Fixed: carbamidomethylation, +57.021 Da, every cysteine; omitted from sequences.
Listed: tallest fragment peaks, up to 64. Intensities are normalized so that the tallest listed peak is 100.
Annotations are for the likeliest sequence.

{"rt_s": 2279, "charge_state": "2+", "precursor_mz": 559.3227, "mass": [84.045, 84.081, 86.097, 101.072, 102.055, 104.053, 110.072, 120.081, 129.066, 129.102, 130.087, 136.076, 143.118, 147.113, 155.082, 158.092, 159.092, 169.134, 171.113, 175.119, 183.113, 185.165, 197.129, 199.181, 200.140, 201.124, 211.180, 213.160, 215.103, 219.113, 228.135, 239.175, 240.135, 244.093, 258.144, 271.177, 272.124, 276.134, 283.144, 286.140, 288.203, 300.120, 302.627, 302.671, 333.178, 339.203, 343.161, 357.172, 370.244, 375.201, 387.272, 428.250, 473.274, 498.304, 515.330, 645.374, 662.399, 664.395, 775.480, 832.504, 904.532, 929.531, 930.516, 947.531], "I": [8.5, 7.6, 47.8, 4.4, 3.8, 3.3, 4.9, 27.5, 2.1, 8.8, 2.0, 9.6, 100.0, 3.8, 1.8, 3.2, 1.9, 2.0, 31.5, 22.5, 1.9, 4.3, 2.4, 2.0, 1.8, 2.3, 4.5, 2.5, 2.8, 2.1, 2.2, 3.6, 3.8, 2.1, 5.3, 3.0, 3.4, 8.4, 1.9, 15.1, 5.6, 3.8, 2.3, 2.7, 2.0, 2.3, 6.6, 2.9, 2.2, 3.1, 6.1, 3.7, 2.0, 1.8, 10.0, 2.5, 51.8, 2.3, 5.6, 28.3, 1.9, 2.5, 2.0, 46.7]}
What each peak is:
  175.119 y1
  288.203 y2
  387.272 y3
  515.330 y4
  662.399 y5
  775.480 y6
  832.504 y7
  947.531 y8
  171.113 b2
  286.140 b3
  343.161 b4
  158.092 y1-NH3
  271.177 y2-NH3
  370.244 y3-NH3
  498.304 y4-NH3
  645.374 y5-NH3
  143.118 a2
  258.144 a3
  185.165 internal-VL-CO
  200.140 internal-QV-CO
  213.160 internal-VL
  215.103 internal-VD
  228.135 internal-QV
  272.124 internal-VDG
  276.134 internal-FQ
  375.201 internal-FQV
  84.045 imm(Q-NH3)
  86.097 imm(L/I)
  101.072 imm(Q)
  120.081 imm(F)
Possible sequences: {"AVDGIFQVLR": "99%"}
Molecular formula: C51H84N14O14 | Calculated monoisotopic mass: 1116.6291 Da | Mass error: +1.5 ppm | Explained intensity: 81% | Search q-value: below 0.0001 | Organism: Echinococcus multilocularis | Residues whose order the peaks leave open: A1-V2

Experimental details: The sample was prepared from Echinococcus multilocularis. Conditions of this sample: material: metacestode vesicle tissue; method: nanoLC C18, Q Exactive, data-dependent label-free. The protease here was trypsin. Peptides were fragmented with HCD.